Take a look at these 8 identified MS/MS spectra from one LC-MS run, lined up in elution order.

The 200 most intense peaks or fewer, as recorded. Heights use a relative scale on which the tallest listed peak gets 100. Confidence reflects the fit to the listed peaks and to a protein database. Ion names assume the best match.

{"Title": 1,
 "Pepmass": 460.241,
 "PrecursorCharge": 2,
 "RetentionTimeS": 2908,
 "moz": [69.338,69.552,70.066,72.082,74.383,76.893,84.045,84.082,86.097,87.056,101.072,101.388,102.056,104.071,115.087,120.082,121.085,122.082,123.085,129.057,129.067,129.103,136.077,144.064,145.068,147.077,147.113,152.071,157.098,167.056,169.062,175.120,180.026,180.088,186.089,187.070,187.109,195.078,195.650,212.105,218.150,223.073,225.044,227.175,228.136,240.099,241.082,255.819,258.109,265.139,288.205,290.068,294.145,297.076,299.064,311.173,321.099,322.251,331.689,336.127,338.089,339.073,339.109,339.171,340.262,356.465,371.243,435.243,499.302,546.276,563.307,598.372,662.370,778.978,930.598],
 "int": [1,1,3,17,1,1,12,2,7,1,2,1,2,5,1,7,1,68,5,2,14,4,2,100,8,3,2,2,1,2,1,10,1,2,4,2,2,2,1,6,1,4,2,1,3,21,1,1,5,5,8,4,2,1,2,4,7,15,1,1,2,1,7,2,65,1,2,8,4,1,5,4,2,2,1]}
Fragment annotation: b2-18 (240.099), imm V (72.082), imm E-18 (84.045), y1 (175.120), y3 (435.243), y2 (288.205), imm L/I (86.097), y4 (563.307), b2 (258.109), y4-64 (499.302), y5-64 (598.372), imm Q (101.072), y5 (662.370), a1 (102.056), y3-64 (371.243), b3-18 (339.171), y5^2 (331.689), y4-17 (546.276), b2-17 (241.082)
Ranking:
  EQVQM[Oxidation]LR | firm
Calculated mass: 918.4593 Da | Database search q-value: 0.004 | Observed mass: 918.467 Da

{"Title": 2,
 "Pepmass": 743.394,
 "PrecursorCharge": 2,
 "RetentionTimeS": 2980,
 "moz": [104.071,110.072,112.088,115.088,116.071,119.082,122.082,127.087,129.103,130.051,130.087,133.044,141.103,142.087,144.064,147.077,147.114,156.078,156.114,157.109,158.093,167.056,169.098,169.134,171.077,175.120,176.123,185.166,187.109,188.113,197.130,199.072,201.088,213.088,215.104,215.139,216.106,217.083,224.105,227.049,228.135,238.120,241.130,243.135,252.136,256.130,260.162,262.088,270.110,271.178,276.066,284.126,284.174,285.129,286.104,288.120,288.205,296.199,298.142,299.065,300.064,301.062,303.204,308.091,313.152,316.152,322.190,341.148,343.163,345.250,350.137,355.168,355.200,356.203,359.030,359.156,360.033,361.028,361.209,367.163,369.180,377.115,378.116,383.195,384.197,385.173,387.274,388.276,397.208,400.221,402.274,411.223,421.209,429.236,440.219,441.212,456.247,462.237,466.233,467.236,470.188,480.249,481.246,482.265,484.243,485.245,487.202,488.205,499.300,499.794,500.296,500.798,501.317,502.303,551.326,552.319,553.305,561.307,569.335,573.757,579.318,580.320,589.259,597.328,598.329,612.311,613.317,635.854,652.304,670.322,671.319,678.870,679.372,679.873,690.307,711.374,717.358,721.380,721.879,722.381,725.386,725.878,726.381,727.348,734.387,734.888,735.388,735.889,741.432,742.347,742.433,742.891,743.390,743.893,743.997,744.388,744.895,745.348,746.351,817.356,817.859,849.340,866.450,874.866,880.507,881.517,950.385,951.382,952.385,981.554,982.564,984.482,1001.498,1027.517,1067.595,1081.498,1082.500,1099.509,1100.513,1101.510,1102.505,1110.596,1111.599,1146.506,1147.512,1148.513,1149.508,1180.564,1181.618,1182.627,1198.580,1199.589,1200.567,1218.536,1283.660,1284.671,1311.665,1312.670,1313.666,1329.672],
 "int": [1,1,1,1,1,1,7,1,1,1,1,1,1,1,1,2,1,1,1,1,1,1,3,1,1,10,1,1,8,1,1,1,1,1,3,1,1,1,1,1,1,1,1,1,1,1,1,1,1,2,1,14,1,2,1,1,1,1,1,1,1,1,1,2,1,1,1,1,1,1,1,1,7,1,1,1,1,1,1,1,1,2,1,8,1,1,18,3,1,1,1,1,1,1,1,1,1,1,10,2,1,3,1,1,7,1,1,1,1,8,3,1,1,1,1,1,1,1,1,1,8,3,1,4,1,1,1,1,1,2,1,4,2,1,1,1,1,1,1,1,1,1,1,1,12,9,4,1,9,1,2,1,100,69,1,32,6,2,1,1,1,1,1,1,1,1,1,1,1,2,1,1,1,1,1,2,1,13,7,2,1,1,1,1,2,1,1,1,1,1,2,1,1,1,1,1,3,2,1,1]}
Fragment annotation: parent^2 (743.390), parent^2 13C (743.893), parent^2 13C2 (744.388), y3 (387.274), b11 (1099.509), parent-18^2 (734.387), y1 (175.120), parent-18^2 13C (734.888), y7 (741.432), y9^2 (499.794), internal DV-28 (187.109), b11 13C (1100.513), parent^2 13C3 (744.895), parent-18^2 13C2 (735.388), y13^2 (678.870), y9^2 13C (500.296), y3 13C (388.276), internal DV (215.104), b13 (1311.665), internal PA (169.098), y13^2 13C (679.372), b7 (745.348), b12 (1198.580), y7 13C (742.433), b13 13C (1312.670), b11 13C2 (1101.510), b11-18 (1081.498), y9-17 (981.554), y2-17 (271.178), b3-18 (270.110), internal PA-28 (141.103), b11-18 13C (1082.500), b4-18 (341.148), y10-17 (1110.596), b12 13C (1199.589), parent-18^2 13C3 (735.889), a13 (1283.660), internal DV-28 13C (188.113), y1-17 (158.093), y9^2 13C2 (500.798), y13^2 13C2 (679.873), b7 13C (746.351), b13 13C2 (1313.666), y2 (288.205), y9-17 13C (982.564), y8-17 (880.507), b12-18 (1180.564), b3 (288.120), a13 13C (1284.671), y4 (502.303), imm R-17 (112.088), y10-17 13C (1111.599), internal DV 13C (216.106), b2-18 (199.072), b4 (359.156), internal AE (201.088), y1 13C (176.123), b7-18 (727.348), b10 (984.482), a7 (717.358), b2 (217.083), b5-18 (470.188), y8-17 13C (881.517), y1-18 (157.109), b11 13C3 (1102.505)
Ranking:
  ESAAETRPAADVIR | firm
Calculated mass: 1484.7583 Da | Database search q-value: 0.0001 | Taxon: Ixodes scapularis | Observed mass: 1484.773 Da

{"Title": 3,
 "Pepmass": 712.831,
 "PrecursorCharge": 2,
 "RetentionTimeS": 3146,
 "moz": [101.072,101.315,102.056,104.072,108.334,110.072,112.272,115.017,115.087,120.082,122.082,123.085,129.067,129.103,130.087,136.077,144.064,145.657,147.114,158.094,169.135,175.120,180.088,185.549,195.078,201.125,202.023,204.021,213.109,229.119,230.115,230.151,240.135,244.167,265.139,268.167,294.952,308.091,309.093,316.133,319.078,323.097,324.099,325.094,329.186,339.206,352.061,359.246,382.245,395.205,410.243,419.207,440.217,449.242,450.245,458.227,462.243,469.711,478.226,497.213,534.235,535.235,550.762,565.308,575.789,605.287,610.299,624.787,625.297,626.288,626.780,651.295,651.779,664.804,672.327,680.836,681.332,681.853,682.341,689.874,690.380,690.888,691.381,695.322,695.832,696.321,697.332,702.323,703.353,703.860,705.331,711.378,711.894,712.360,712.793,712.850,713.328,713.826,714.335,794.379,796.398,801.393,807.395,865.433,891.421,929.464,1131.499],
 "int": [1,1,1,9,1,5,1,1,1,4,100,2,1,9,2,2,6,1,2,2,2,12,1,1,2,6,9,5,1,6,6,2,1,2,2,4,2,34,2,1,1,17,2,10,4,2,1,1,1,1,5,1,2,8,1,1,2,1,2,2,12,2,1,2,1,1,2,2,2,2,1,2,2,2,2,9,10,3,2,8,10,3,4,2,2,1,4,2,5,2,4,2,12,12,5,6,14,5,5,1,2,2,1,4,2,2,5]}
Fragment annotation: b4 (534.235), parent-64^2 13C (681.332), parent-64^2 (680.836), y1-18 (129.103), b10 (1131.499), y6-18 (705.331), imm F (120.082), y1-17 (130.087), b4 13C (535.235), y8 (891.421), b7 (801.393), b6 (702.323), b8 (929.464), y1 (147.114), y2-64 (230.151), imm Q (101.072), y7 (794.379), b3 (419.207)
Ranking:
  RFDDPAVQSDM[Oxidation]K | good
Calculated mass: 1423.6402 Da | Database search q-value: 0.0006 | Taxon: Ixodes scapularis | Observed mass: 1423.647 Da

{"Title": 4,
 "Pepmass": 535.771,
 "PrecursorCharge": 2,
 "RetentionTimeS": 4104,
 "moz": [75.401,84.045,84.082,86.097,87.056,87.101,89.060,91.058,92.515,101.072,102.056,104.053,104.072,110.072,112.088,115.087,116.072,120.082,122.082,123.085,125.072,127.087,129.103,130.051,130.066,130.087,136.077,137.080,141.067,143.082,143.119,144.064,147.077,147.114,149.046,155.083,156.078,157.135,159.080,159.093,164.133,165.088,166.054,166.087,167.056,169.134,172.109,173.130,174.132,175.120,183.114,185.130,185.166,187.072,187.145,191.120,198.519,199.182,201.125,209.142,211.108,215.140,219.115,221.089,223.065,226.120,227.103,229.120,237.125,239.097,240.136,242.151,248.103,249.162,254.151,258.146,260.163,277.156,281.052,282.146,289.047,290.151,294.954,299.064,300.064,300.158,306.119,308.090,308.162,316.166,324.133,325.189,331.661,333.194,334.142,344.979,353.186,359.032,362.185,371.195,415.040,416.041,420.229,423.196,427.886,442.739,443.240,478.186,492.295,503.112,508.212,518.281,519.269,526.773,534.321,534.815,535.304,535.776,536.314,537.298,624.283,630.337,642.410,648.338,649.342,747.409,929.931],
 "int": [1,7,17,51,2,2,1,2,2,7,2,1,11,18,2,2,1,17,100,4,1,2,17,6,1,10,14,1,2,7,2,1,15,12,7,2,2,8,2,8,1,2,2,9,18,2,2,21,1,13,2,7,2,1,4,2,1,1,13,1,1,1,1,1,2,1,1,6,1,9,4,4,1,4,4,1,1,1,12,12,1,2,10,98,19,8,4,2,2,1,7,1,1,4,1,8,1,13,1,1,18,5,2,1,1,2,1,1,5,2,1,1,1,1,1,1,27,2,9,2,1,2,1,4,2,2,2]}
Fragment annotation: imm L/I (86.097), imm H (110.072), imm K-17 (84.082), y1-18 (129.103), y1 (147.114), y1-17 (130.087), imm W (159.093), b3 (324.133), y2 (333.194), y5 (648.338), b3-18 (306.119), y5-18 (630.337), imm L/I 13C (87.101), y7^2 (442.739), y3 (420.229), y6 (747.409), a2 (159.080), y5 13C (649.342), b4 (423.196), parent-18^2 (526.773), y7^2 13C (443.240), y2-17 (316.166), b2 (187.072)
Ranking:
  ADHVDLSWK | firm
Calculated mass: 1069.5193 Da | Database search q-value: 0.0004 | Observed mass: 1069.527 Da

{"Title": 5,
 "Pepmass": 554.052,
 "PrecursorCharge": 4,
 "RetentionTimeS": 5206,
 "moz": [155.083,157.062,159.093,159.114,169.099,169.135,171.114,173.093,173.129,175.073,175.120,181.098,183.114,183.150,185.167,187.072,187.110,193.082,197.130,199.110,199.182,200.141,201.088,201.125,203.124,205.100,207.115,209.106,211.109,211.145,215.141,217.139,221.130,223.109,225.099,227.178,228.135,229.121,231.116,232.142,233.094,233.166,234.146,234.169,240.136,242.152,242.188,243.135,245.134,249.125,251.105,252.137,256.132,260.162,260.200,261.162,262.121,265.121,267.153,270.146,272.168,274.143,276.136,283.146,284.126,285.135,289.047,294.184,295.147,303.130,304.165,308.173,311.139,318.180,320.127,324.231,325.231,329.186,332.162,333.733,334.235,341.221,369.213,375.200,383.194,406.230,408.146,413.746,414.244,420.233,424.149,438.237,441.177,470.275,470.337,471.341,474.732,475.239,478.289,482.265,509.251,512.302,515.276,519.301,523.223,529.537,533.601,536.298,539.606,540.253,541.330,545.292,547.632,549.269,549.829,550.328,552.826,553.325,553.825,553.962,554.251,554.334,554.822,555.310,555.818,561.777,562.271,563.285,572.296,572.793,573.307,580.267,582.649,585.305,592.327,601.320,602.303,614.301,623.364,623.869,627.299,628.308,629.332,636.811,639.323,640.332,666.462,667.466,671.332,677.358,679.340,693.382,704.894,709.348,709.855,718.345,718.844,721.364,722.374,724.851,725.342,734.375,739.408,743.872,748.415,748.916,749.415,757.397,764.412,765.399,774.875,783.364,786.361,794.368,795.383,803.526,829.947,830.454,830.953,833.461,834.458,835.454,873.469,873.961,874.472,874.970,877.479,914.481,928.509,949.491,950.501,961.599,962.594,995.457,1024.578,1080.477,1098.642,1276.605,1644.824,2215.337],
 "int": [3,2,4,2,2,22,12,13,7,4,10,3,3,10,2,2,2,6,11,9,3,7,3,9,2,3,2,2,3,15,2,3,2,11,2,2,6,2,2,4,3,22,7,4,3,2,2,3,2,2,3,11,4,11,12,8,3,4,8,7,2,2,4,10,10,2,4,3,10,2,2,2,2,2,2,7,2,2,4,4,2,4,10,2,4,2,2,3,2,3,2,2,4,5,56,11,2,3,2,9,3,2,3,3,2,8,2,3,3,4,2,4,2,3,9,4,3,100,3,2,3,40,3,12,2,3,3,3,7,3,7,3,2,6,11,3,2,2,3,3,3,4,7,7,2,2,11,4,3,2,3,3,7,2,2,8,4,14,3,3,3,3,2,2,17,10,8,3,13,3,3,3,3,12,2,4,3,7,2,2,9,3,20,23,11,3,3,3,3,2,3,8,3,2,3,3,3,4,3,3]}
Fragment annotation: y4 (470.337), a2 (169.135), y15^2 (873.469), y13^2 (748.415), y2 (260.200), y6 (666.462), y4 13C (471.341), b2 (197.130), internal PTA-18 (252.137), y13^2 13C (748.916), b4 (369.213), y10^2 (549.829), y9 (961.599), y13^2 13C2 (749.415), internal PTA (270.146), y12^2 (704.894), internal PLL (324.231), y12^3 (470.275), y10^2 13C (550.328), a4 (341.221), y6^2 (333.733), y7 (803.526), y6 13C (667.466), y14^2 (829.947), y9 13C (962.594), y11^2 (623.364), y16-17^2 (914.481), y10 (1098.642), y11^2 13C (623.869), internal PVP (294.184), y15^3 (582.649), y13-18^2 (739.408), b17^3 (614.301), y6^2 13C (334.235), y2-18 (242.188), internal PLL 13C (325.231)
Ranking:
  VPTAVSYSYFHSAHPVPLLK | firm
Calculated mass: 2212.1681 Da | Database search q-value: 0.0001 | Taxon: Ixodes scapularis | Observed mass: 2212.179 Da

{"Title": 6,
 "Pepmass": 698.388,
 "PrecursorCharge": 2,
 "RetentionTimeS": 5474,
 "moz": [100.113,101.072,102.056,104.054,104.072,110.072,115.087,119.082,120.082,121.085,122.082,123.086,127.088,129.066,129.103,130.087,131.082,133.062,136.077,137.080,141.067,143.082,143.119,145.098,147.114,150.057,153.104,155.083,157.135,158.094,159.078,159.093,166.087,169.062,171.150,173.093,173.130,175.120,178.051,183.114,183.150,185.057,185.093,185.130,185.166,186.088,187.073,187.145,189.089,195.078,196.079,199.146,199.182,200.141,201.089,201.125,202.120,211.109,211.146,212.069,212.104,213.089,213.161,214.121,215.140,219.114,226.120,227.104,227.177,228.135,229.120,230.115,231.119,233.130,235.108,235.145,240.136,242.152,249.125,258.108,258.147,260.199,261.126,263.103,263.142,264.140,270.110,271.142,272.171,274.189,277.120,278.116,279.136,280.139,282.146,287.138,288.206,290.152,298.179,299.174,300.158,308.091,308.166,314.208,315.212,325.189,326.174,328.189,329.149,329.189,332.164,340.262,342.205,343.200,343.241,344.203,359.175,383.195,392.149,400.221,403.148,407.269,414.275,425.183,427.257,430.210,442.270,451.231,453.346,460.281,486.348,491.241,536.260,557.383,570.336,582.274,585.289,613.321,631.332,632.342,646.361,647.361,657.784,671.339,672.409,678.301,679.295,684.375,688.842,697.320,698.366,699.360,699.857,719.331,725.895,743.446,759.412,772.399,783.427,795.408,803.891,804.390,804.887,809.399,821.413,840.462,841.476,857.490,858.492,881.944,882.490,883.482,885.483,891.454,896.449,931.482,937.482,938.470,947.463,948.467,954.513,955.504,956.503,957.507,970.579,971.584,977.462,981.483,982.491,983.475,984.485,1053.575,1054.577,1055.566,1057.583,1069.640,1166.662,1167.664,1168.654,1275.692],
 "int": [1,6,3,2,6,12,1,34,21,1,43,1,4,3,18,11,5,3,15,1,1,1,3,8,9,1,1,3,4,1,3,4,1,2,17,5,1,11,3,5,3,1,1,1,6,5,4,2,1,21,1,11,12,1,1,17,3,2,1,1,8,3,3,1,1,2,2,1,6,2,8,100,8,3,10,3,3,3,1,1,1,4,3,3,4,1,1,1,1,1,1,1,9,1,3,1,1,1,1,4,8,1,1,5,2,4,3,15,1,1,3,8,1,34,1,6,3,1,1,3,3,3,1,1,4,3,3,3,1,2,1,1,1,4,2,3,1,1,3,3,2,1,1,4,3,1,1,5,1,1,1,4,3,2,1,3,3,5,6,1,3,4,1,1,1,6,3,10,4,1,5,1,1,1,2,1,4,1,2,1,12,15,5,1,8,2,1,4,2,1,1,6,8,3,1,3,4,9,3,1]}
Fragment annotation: b2 (230.115), b3 (343.200), imm F (120.082), y1-18 (129.103), imm Y (136.077), y8 (954.513), y1-17 (130.087), y1 (147.114), b2 13C (231.119), b2-18 (212.104), imm Q (101.072), y9 (1053.575), y7 (840.462), b3 13C (344.203), y5 (684.375), y10 (1166.662), b3-18 (325.189), y8-17 (937.482), y2 (260.199), b2-17 (213.089), b3-17 (326.174), a2 (202.120), y3 (407.269), b4 (442.270), y4 (570.336), internal VNG (271.142), imm F 13C (121.085), internal NYF (425.183), a4 (414.275), imm Y 13C (137.080)
Ranking:
  TQLVNGVNYFIK | firm
Calculated mass: 1394.7558 Da | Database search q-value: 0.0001 | Observed mass: 1394.761 Da

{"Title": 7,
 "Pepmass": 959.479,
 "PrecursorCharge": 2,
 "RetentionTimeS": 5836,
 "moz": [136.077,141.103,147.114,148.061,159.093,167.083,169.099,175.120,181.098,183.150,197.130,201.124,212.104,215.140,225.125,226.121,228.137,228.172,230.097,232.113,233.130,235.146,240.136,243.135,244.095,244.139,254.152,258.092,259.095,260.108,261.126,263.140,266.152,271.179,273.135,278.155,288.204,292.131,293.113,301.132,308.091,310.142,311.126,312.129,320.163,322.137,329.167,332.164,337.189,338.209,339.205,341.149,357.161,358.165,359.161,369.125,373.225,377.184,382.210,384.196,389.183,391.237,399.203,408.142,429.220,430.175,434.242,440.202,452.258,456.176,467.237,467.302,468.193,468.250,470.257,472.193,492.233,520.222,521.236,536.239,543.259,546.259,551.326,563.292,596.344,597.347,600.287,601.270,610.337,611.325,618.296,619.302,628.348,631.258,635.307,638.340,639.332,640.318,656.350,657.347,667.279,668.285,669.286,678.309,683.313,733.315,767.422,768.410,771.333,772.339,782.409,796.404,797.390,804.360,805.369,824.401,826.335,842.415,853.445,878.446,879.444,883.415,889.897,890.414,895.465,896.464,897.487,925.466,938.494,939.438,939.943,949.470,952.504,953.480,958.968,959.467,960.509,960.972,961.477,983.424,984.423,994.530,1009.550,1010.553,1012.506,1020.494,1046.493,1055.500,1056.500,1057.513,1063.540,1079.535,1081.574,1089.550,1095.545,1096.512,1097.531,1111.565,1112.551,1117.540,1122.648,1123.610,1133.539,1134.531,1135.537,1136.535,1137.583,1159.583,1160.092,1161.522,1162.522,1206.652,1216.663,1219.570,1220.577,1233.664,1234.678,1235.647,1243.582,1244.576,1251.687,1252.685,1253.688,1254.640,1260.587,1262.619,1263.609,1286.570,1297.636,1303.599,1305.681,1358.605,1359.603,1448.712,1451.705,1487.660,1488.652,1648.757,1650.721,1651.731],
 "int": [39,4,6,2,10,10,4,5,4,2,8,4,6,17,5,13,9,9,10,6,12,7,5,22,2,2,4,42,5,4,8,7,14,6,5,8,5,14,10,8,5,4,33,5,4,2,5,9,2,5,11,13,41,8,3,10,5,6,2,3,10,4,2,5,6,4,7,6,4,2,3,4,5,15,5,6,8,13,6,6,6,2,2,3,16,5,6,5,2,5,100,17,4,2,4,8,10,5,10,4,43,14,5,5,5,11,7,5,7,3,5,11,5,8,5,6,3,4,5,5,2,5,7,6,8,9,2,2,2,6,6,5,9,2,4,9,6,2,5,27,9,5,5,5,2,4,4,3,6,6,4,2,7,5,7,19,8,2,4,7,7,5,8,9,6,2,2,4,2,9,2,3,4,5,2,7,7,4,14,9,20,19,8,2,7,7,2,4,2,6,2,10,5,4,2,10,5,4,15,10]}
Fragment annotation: y5 (667.279), internal PC[Carbamidomethyl]V (357.161), imm Y (136.077), y2 (311.126), b2 (243.135), b10 (1251.687), b10 13C (1252.685), a2 (215.140), internal PQIE (468.250), y5 13C (668.285), internal PC[Carbamidomethyl]VY (520.222), internal PQI (339.205), imm W (159.093), b5 (656.350), y2-18 (293.113), y9 (1134.531), b5-18 (638.340), internal PC[Carbamidomethyl]V 13C (358.165), b10 13C2 (1253.688), b10-17 (1234.678), b9 (1122.648), b6-17 (767.422), y10 (1262.619), b10-18 (1233.664), y9 13C (1135.537), b8 (1009.550), y5 13C2 (669.286), b2-18 (225.125), b3-18 (338.209), b4 (470.257), y2 13C (312.129), b8 13C (1010.553), a5 (628.348), b5 13C (657.347), internal KPQI (467.302), y11 (1448.712), b4-18 (452.258), y1 (148.061), y9 13C2 (1136.535), b2 13C (244.139)
Ranking:
  ELINWKPQIEPC[Carbamidomethyl]VYE | firm
Calculated mass: 1916.9342 Da | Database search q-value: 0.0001 | Observed mass: 1916.943 Da

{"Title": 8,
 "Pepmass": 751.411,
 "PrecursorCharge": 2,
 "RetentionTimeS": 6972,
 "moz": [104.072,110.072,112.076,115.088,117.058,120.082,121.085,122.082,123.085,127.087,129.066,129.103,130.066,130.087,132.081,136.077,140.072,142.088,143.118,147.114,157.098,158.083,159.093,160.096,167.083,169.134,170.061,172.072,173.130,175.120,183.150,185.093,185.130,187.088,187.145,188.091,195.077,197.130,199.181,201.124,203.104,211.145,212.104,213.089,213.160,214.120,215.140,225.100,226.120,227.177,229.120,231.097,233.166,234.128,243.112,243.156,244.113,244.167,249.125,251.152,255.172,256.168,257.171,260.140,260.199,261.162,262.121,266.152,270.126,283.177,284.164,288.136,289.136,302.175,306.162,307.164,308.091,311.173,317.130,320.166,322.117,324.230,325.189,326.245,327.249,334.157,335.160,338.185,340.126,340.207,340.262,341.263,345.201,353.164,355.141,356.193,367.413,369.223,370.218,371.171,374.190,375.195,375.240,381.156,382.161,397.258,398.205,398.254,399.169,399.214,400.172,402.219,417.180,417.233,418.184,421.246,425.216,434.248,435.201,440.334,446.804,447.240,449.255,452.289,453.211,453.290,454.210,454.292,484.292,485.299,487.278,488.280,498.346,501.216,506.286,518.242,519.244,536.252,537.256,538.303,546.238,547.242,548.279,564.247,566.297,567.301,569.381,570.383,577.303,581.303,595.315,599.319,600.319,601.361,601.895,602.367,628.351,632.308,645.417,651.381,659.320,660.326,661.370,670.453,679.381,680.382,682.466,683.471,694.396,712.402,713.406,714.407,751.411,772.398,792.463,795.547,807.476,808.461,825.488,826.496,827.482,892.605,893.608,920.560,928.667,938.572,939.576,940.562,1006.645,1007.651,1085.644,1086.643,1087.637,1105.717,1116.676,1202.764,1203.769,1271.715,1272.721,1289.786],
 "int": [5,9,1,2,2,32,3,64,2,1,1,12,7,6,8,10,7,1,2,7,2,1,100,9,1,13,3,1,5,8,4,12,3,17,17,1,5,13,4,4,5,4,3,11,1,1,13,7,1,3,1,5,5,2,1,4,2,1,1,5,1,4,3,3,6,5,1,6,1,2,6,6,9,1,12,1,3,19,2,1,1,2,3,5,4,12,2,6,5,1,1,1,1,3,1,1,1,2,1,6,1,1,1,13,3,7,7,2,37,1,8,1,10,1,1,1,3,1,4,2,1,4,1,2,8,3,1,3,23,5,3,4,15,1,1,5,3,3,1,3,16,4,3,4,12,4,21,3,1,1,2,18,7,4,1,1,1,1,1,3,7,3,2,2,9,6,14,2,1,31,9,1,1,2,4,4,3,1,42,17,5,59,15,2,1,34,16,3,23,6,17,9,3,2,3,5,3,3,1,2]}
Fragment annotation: imm W (159.093), y7 (825.488), b3-18 (399.169), y8 (938.572), imm F (120.082), y6 (712.402), y4 (484.292), y5 (599.319), y7 13C (826.496), y9 (1085.644), y8 13C (939.576), b4-18 (546.238), internal WF (334.157), y1-18 (129.103), internal WF-28 (306.162), b2-18 (213.089), b3 (417.180), y6 13C (713.406), y9 13C (1086.643), imm H (110.072), imm W 13C (160.096), internal LDSH (453.211), b3-18 13C (400.172), internal SH (225.100), y1 (147.114), y5 13C (600.319), y3 (397.258), b5-18 (659.320), y2 (260.199), internal TW (288.136), y1-17 (130.087), internal SHL (338.185), y4 13C (485.299), internal DSH (340.126), b2 (231.097), internal FL-28 (233.166), internal HL (251.152), a2 (203.104), internal FL (261.162), internal LL-28 (199.181), b4 (564.247), internal WFL (447.240), internal LD-28 (201.124), b4-18 13C (547.242), y7-18 (807.476), y10 (1271.715), imm F 13C (121.085), internal LL (227.177), y9 13C2 (1087.637), internal TW-28 (260.140), a4 (536.252), b5-18 13C (660.326), internal WF 13C (335.160), y8-18 (920.560), b3 13C (418.184), y10 13C (1272.721), y6-18 (694.396), y6 13C2 (714.407), parent^2 (751.411), internal LLL (340.262), internal TW-18 (270.126), y7-17 (808.461), internal DSH-18 (322.117), a4 13C (537.256), internal LD (229.120), internal WF-28 13C (307.164), internal LDSH 13C (454.210), y5-18 (581.303)
Ranking:
  ETWFLLLDSHLK | firm
Calculated mass: 1500.7977 Da | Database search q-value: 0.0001 | Taxon: Ixodes scapularis | Observed mass: 1500.807 Da

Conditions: Species listed for the study: Ixodes scapularis and Oryctolagus cuniculus. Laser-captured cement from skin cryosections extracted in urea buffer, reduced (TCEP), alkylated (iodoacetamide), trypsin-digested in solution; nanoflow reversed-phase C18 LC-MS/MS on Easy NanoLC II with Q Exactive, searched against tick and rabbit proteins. Sample conditions: extract: urea protein extract, trypsin digest. Digest: trypsin. The instrument was Q Exactive HF.